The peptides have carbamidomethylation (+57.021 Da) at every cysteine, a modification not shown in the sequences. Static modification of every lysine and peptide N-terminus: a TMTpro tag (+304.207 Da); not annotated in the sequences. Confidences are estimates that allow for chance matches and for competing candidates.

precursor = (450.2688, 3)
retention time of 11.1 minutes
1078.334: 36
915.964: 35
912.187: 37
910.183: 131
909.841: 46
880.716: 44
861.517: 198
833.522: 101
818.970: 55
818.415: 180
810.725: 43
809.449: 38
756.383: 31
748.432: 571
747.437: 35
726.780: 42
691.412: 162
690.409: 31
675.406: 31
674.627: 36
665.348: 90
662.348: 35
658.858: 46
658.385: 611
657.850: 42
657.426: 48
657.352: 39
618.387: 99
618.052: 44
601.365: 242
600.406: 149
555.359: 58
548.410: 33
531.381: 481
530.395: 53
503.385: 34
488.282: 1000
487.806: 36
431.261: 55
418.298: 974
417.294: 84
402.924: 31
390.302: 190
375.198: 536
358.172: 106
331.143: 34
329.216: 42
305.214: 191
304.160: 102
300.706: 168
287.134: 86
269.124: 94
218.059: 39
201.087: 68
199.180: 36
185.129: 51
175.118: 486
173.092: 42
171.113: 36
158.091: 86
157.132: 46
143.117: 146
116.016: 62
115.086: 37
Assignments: 175.12 y1; 304.16 y2; 375.20 y3; 488.28 y4; 601.37 y5; 658.39 y6; 818.42 y7; 418.30 b1; 531.38 b2; 691.41 b3; 748.43 b4; 861.52 b5; 158.09 y1-NH3; 287.13 y2-NH3; 358.17 y3-NH3; 390.30 a1; 503.39 a2; 833.52 a5; 143.12 int(GL-CO); 157.13 int(LA-CO); 171.11 int(GL); 173.09 int(AE-CO); 185.13 int(LA); 201.09 int(AE); 218.06 int(CG); 331.14 int(LCG); 305.21 cleaved tag
Ranked matches:
* LLCGLLAER 99%
Modifications: only the fixed ones; Chemical formula: C53[13C]7H106N14[15N]2O16S; Calculated monoisotopic mass: 1347.7869 Da; Precursor mass error: -1.7 ppm; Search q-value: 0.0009; Precursor neutral mass: 1347.785 Da

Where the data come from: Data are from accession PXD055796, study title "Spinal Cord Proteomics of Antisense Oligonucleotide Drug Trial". Sample species: Homo sapiens. Experimental condition: run type: fraction series; material: spinal cord tissue; extract: high-pH reversed-phase peptide fraction; fraction: 25. Protease used: trypsin. Which instrument and fragmentation? Orbitrap Astral and HCD.